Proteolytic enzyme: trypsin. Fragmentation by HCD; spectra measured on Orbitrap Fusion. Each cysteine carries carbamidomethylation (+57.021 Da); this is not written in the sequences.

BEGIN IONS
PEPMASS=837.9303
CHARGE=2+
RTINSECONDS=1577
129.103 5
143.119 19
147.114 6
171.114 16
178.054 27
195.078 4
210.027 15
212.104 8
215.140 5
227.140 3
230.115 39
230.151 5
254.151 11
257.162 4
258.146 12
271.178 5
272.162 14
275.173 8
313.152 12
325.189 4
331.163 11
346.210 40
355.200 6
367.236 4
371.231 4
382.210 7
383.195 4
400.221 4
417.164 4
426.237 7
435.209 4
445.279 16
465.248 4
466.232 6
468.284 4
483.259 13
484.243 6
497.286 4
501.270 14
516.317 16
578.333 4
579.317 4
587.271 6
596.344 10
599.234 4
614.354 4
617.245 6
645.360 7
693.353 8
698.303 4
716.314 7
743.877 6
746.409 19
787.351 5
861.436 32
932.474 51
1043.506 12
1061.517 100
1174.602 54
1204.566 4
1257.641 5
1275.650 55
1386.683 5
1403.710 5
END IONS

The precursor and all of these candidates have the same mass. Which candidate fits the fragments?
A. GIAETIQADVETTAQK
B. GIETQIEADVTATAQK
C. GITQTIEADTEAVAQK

C: GITQTIEADTEAVAQK. Count of matched b and y ions: 4 for A, 4 for B and 18 for C.

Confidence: very strong
Assignments: y1 = 147.114; y2 = 275.173; y3 = 346.210; y4 = 445.279; y5 = 516.317; y6 = 645.360; y7 = 746.409; y8 = 861.436; y9 = 932.474; y10 = 1061.517; y11 = 1174.602; y12 = 1275.650; y13 = 1403.710; b2 = 171.114; b3 = 272.162; b4 = 400.221; b5 = 501.270; b6 = 614.354; y1-H2O = 129.103; y2-H2O = 257.162; y2-NH3 = 258.146; y10-H2O = 1043.506; y12-H2O = 1257.641; y13-NH3 = 1386.683; y13-H2O++ = 693.353; y14-H2O++ = 743.877; b3-H2O = 254.151; b4-H2O = 382.210; b4-NH3 = 383.195; b5-H2O = 483.259; b5-NH3 = 484.243; b6-H2O = 596.344; a2 = 143.119; TQ-H2O internal = 212.104; IT internal = 215.140; TQ internal = 230.115; TQT-H2O internal = 313.152; TQT internal = 331.163; EADT internal = 417.164